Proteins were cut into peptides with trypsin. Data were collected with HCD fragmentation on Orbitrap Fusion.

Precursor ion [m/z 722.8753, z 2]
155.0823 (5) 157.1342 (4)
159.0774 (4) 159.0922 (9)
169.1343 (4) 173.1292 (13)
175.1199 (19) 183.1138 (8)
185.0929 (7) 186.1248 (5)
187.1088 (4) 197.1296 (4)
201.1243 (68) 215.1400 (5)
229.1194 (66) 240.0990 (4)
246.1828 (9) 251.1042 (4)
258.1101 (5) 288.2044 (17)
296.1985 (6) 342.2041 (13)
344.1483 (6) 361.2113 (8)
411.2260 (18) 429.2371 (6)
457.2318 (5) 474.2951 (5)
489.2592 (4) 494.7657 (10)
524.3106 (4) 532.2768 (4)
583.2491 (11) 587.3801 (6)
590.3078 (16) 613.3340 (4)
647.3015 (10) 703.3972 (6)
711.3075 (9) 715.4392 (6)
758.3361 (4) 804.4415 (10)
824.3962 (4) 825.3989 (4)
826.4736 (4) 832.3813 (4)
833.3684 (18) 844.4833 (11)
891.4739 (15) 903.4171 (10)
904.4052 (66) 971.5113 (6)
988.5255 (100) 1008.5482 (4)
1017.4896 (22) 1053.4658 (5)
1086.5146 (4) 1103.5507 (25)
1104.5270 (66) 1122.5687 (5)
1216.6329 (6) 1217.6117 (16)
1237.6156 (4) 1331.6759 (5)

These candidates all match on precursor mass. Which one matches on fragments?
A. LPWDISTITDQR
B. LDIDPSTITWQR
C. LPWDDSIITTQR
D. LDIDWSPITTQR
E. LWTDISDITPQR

B; LDIDPSTITWQR. For the b and y ions, the match counts are 2 for A, 14 for B, 2 for C, 9 for D and 2 for E.

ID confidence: very high, 99%
Interpreted peaks:
ion	m/z
y1	175.1199
y3	489.2592
y4	590.3078
y5	703.3972
y6	804.4415
y7	891.4739
y8	988.5255
y8(2+)	494.7657
y9	1103.5507
y10	1216.6329
y11	1331.6759
b2	229.1194
b3	342.2041
b4	457.2318
a2	201.1243
a4	429.2371
int. PS	185.0929
int. TI-H2O	197.1296
int. TI	215.1400
int. DID	344.1483
immonium W	159.0922